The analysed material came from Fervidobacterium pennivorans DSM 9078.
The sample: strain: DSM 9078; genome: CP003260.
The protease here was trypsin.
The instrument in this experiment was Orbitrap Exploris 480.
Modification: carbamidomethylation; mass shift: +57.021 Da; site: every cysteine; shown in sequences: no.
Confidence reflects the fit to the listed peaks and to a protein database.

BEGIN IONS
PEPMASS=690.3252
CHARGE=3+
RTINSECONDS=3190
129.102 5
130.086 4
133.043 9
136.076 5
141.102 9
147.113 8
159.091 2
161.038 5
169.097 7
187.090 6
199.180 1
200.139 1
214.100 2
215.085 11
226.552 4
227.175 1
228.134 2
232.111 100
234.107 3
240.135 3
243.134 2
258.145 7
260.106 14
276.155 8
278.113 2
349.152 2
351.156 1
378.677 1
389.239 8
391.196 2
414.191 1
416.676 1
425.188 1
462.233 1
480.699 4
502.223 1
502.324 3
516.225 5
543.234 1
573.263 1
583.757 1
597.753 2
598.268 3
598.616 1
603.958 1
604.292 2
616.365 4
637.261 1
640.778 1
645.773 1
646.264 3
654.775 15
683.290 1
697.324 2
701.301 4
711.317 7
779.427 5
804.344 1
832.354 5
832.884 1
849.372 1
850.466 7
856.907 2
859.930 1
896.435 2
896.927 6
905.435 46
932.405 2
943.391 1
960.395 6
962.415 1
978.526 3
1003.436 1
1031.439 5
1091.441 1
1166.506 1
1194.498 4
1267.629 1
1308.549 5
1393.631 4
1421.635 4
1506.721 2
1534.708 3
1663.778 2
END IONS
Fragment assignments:
* 147.113 = y1
* 276.155 = y2
* 389.239 = y3
* 502.324 = y4
* 616.365 = y5
* 779.427 = y6
* 850.466 = y7
* 978.526 = y8
* 1267.629 = y11
* 856.907 = y14²⁺
* 905.435 = y15²⁺
* 603.958 = y15³⁺
* 260.106 = b2
* 960.395 = b8
* 1091.441 = b9
* 645.773 = b11²⁺
* 129.102 = y1-H2O
* 130.086 = y1-NH3
* 258.145 = y2-H2O
* 896.435 = y15-H2O²⁺
* 896.927 = y15-NH3²⁺
* 637.261 = b11-NH3²⁺
* 832.354 = b14-NH3²⁺
* 133.043 = a1
* 232.111 = a2
* 932.405 = a8
* 199.180 = int. IL-CO
* 200.139 = int. NI-CO
* 227.175 = int. IL
* 228.134 = int. NI
* 243.134 = int. LE
* 278.113 = int. YN
* 349.152 = int. AYN
* 391.196 = int. YNI
* 414.191 = int. PCR
* 462.233 = int. AYNI
* 543.234 = int. PCRE
* 701.301 = int. PCREGT
* 136.076 = imm. Y
* 604.292 = y15³⁺+i
Candidate peptides: {"CVPCREGTMQAYNILEK": "very high, 99%"}
Elemental formula: C86H141N25O28S3 | Theoretical neutral mass: 2067.9540 Da | Precursor error: -0.1 ppm | Explained intensity: 67% | Order not shown by the fragments: C1-V2, C4-E6, G7-T8